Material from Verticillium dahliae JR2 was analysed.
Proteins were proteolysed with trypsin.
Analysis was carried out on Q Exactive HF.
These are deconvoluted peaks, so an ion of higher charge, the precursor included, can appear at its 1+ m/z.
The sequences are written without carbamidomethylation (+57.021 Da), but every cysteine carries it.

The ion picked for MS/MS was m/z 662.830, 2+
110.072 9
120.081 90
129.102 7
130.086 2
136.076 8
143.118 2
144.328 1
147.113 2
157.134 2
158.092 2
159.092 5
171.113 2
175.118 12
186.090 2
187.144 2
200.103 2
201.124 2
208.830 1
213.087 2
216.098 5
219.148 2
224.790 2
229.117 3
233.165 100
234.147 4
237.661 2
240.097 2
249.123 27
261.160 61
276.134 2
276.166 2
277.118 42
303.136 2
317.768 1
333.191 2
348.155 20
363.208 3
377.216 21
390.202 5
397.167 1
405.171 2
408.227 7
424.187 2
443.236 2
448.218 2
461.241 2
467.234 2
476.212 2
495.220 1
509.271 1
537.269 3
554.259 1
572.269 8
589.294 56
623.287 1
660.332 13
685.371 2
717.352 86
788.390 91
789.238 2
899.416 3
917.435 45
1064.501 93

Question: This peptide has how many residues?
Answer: It has 12 residues.

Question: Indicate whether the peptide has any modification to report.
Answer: No reportable modification.

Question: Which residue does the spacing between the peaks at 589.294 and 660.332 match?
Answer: Between the peaks lies a gap of 71.038, matching alanine (A), for which the residue mass is 71.037.

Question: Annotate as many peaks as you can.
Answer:
175.118  y1 +R
276.166  y2 +T
377.216  y3 +T
589.294  y5 +PD
660.332  y6 +A
717.352  y7 +G
788.390  y8 +A
917.435  y9 +E
1064.501  y10 +F
261.160  b2 +FI
408.227  b3 +F
537.269  b4 +E
158.092  y1-NH3
572.269  y5-NH3
899.416  y9-H2O
233.165  a2
200.103  internal AGA
213.087  internal PD
249.123  internal FE-CO
277.118  internal FE
348.155  internal FEA
390.202  internal IFE
461.241  internal IFEA
120.081  imm F

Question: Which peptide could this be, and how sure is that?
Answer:
  FIFEAGAPDTTR (confidence 99%)

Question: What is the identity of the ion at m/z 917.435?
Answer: The ion at m/z 917.435 is y9, corresponding to the last 9 residues (EAGAPDTTR), charge 1+.

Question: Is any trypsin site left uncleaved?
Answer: No missed cleavages.

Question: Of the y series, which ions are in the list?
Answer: y1, y2, y3, y5, y6, y7, y8, y9 and y10.

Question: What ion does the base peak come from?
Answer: The peak at m/z 233.165 is assigned to a2, which represents the first 2 residues (FI), charge 1+, minus CO.